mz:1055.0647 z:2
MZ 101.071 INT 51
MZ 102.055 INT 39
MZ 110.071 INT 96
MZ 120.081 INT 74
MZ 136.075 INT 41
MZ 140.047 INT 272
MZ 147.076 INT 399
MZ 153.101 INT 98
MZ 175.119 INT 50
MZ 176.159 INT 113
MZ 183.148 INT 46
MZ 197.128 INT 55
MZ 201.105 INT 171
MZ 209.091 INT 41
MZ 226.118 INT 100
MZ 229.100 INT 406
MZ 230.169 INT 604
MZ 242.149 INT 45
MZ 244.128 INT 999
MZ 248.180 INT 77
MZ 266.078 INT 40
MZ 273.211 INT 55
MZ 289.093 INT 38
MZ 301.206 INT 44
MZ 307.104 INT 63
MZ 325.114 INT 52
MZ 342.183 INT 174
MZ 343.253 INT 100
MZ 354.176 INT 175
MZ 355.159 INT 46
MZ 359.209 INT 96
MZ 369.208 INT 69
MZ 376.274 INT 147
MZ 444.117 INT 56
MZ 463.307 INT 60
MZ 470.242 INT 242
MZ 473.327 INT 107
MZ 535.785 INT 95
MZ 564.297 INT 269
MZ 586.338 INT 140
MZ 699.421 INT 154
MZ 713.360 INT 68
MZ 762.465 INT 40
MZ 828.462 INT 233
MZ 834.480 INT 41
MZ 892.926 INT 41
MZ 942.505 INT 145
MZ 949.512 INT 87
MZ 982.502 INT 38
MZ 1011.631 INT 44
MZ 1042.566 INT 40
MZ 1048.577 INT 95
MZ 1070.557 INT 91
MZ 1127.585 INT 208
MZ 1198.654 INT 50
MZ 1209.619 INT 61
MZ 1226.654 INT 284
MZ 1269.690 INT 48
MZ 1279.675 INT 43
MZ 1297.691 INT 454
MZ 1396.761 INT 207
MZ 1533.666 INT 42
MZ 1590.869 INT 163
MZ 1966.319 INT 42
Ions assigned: imm(Q) at 101.071, imm(E) at 102.055, y1 at 147.076, int(VP) at 197.128, int(PM-CO) at 201.105, y2-H2O at 226.118, int(PM) at 229.100, whole tag at 230.169, int(IQ) at 242.149, y2 at 244.128, int(PMI) at 342.183, b1 at 343.253, y3-H2O at 354.176, y3-NH3 at 355.159, int(PMIQ) at 470.242, b3 at 586.338, b4 at 699.421, y6 at 713.360, b5 at 828.462, b6 at 942.505, a7 at 1042.566, b7 at 1070.557, b8 at 1127.585, a9 at 1198.654, b9-NH3 at 1209.619, b9 at 1226.654, a10 at 1269.690, b10-H2O at 1279.675, b10 at 1297.691, b11 at 1396.761
Best hit: [TMT6plex]-INELENQGVAVPMIQPQ [99%]
Modified residues: a TMT 6/10/11-plex tag on the N-terminus | Error: +0.5 ppm | Bonds covered: 12 of 16 | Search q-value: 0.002 | From protein: Uncharacterized protein (NEMVEDRAFT_v1g246748, A7SQE6) | Cleavage: one end was not made by the enzyme

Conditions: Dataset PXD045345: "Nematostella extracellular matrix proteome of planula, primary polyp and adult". Material from Nematostella vectensis was analysed. For digestion, trypsin was used. Instrument | Q Exactive.